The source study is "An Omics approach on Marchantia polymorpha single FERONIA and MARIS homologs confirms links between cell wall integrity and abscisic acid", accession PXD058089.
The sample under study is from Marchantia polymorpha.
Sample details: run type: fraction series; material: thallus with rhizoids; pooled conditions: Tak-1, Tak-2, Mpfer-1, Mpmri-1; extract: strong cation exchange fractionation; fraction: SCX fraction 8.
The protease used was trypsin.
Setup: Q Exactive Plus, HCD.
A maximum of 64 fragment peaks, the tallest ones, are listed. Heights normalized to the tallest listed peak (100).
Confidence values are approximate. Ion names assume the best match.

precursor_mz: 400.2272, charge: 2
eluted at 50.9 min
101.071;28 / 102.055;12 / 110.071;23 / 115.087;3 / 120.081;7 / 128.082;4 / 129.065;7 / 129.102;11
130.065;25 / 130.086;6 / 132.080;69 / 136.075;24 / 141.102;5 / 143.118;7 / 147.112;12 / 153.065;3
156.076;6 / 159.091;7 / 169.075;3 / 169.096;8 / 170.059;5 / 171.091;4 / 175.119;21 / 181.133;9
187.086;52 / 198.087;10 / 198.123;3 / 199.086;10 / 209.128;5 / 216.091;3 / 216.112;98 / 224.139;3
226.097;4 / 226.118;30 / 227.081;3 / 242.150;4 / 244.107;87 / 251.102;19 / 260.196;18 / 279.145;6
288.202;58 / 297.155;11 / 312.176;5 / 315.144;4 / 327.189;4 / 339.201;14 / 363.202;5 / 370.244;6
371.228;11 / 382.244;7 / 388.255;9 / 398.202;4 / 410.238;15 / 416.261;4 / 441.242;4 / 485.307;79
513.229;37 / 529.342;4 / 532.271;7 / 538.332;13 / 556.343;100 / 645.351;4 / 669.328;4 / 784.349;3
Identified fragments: 147.112 is y1 +K, 260.196 is y2 +L, 388.255 is y3 +Q, 485.307 is y4 +P, 556.343 is y5 +A, 244.107 is b2 +GW, 315.144 is b3 +A, 129.102 is y1-H2O, 130.086 is y1-NH3, 370.244 is y3-H2O, 371.228 is y3-NH3, 363.202 is y6-NH3²⁺, 226.097 is b2-H2O, 216.112 is a2, 141.102 is int. AP-CO, 169.096 is int. AP, 198.123 is int. PQ-CO, 226.118 is int. PQ, 242.150 is int. QL, 297.155 is int. APQ, 339.201 is int. PQL, 410.238 is int. APQL, 101.071 is imm Q, 159.091 is imm W
Call: GWAPQLK 99%
Precursor error: +1.3 ppm | Intensity explained: 53% | Protein: Glycosyltransferase (AXG93_2712s1000, A0A176VLZ7) | Observed mass: 798.440 Da | Order taken from the database: G1-W2